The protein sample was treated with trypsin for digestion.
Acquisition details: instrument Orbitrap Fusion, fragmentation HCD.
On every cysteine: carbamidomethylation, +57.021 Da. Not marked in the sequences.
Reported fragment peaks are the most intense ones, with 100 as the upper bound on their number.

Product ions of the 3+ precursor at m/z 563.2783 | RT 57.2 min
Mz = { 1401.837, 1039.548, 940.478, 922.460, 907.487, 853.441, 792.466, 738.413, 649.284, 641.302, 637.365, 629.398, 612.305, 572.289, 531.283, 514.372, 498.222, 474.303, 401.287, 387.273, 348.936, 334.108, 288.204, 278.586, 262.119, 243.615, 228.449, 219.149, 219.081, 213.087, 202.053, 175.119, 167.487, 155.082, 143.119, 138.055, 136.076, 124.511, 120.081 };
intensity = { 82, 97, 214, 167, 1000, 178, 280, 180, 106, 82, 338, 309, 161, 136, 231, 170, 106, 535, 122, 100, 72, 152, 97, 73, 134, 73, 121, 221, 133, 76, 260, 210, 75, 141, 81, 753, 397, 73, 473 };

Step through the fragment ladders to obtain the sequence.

The precursor appears at m/z 563.2783 with charge 3+; its neutral mass is 1686.813 Da.

y series, C-terminal residue first, counted from water plus a proton (19.018):
y1 175.119: +156.101 = R
y2 288.204: +113.085 = L/I
y3 387.273: +99.069 = V
y4 474.303: +87.030 = S
y5 637.365: +163.062 = Y
y6 738.413: +101.048 = T
y7 853.441: +115.028 = D
y8 940.478: +87.037 = S
y9 1039.548: +99.070 = V
MH+ - last y ion: 648.27 = a gap (residues unknown)

Combined: (648.27 Da)VSDTYSVLR. These steps give only the mass of each gap. Any L could be I.

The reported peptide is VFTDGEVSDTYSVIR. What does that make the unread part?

VFTDGE accounts for the 648.27 gap (calc. 648.276).
Its calculated mass is 1686.810 Da, and the precursor gives 1686.813.

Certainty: 0.99
Assigned peaks: imm. F at 120.08 | imm. Y at 136.08 | y1+ at 175.12 | a2+ at 219.15 | y2+ at 288.20 | y3+ at 387.27 | y4+ at 474.30 | y5+ at 637.37 | b6+ at 649.28 | y6+ at 738.41 | y7+ at 853.44 | y8-H2O+ at 922.46 | y8+ at 940.48 | y9+ at 1039.55